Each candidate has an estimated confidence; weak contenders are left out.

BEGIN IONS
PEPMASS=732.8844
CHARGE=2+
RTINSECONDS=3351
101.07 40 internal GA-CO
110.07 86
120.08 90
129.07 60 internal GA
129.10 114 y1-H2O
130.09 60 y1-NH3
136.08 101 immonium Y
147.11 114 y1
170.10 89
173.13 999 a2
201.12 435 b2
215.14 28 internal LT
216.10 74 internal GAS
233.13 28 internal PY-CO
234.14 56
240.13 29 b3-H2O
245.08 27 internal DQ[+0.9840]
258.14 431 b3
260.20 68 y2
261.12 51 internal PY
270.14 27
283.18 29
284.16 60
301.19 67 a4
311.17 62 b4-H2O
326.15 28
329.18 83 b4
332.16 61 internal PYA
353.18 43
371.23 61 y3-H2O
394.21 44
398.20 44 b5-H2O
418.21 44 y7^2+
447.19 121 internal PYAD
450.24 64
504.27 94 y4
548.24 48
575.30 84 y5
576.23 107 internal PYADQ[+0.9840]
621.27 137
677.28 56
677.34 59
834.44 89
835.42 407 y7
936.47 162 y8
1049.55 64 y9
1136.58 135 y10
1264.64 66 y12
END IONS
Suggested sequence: SLGASLTPYADQ[+0.9840]LK (95%)
Modifications: deamidation on Q12 | Calculated monoisotopic mass: 1463.7508 Da | Precursor mass error: +2.4 ppm | Share of listed intensity explained: 81% | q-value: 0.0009 | Species: Equus caballus | Neutral mass: 1463.754 Da

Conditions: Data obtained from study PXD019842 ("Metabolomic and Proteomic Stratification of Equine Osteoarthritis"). The sample comes from Equus caballus. Recorded for this sample: material: synovial fluid; extract: ProteoMiner depleted. The proteins underwent trypsin digestion. The mass spectrometer was Q Exactive.